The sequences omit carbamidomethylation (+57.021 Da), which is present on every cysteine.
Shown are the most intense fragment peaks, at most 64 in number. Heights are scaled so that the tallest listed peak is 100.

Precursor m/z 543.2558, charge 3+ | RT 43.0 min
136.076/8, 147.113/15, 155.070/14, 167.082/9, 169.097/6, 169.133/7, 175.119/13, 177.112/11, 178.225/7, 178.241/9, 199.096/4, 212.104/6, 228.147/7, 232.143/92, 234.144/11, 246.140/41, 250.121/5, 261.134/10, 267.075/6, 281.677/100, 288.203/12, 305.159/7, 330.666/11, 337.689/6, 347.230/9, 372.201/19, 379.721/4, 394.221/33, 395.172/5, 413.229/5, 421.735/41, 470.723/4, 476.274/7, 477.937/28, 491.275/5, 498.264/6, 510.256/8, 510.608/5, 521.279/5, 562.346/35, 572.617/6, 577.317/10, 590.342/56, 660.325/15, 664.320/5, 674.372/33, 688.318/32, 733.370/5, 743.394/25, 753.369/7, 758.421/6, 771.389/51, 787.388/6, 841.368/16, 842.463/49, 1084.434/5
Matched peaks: 147.113: y1 | 234.144: y2 | 347.230: y3 | 476.274: y4 | 577.317: y5 | 674.372: y6 | 337.689: y6++ | 841.368: y7 | 470.723: y8++ | 228.147: b2 | 688.318: b6 | 787.388: b7 | 743.394: y7-H3PO4 | 372.201: y7-H3PO4++ | 842.463: y8-H3PO4 | 421.735: y8-H3PO4++ | 394.221: b4-H3PO4 | 491.275: b5-H3PO4 | 246.140: b5-H3PO4++ | 590.342: b6-H3PO4 | 660.325: a6 | 169.097: AP internal | 267.075: VS(+79.97) internal
Sequence: RAPS(+79.97)PVVS(+79.97)PTELSK
Confidence: 99%
Competing matches: n/a
PTMs: phosphorylation on S4 and phosphorylation on S8 | Molecular formula: C64H112N18O27P2 | Theoretical neutral mass: 1626.7420 Da | Precursor error: +2.2 ppm | Share of listed intensity explained: 47% | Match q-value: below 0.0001 | Order taken from the database: R1-A2, P3-V6

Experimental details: The origin of the sample is Mus musculus. Sample conditions: strain: C57; material: sensorimotor cortex homogenate; treatment: monomeric alpha-synuclein (control); time: 3 months post-injection; extract: phosphopeptide enrichment (PolyMAC). The digestion used trypsin. Mass spectrometer: Orbitrap Fusion Lumos. Fragmentation method: HCD.